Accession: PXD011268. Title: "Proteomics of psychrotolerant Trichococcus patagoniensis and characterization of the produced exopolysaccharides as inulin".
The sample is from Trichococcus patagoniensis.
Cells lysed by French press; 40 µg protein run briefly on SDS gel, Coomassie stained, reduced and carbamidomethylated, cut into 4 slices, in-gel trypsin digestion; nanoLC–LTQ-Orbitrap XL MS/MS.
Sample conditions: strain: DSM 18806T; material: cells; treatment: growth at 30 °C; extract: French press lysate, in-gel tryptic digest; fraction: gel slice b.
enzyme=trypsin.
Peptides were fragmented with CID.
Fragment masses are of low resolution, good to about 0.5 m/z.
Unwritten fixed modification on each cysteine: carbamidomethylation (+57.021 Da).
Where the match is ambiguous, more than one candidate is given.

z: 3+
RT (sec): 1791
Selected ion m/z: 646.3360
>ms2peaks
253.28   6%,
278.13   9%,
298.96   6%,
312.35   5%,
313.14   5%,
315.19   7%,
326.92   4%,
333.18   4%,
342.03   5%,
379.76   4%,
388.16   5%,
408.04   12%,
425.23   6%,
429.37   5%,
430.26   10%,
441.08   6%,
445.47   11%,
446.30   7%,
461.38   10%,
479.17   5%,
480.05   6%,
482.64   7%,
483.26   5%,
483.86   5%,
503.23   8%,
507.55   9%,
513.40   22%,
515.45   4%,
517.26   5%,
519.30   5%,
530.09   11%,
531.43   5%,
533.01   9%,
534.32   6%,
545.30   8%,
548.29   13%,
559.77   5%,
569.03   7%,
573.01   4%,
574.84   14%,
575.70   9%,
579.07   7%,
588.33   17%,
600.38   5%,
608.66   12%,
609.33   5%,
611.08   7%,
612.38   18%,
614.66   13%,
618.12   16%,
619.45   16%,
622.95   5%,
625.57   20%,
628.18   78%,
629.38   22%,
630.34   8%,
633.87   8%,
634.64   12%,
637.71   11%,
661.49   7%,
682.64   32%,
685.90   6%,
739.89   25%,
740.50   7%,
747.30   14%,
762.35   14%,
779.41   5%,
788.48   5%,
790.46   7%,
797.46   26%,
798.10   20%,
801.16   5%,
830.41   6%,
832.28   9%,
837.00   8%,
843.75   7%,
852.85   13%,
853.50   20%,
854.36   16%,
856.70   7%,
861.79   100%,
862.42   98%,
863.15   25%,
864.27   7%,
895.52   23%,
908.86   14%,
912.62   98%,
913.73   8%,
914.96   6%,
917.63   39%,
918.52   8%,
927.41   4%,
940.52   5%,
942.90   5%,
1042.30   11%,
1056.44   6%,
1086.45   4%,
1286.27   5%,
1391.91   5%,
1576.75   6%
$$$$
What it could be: {"LTEDDVKSWTTLSEKGK": 0.99}
Mods: none
Theoretical neutral mass: 1935.9789 Da
Matched intensity: 29%
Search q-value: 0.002
Protein match: Carbohydrate ABC transporter substrate-binding protein (CUT1 family) (C8U37_104100, A0A2T5INT0)
Taxon: Trichococcus patagoniensis
Precursor neutral mass: 1935.986 Da
Order taken from the database: V6-T10, E14-K17
Marked peaks:
315.19  y3-NH3
441.08  b4-H2O
461.38  y4
548.29  y5
588.33  b10++
608.66  y16+++
661.49  y6
682.64  y12++
739.89  y13++
762.35  y7
797.46  y14++
852.85  y15-H2O++
861.79  y15++
912.62  y16++
1056.44  b9-H2O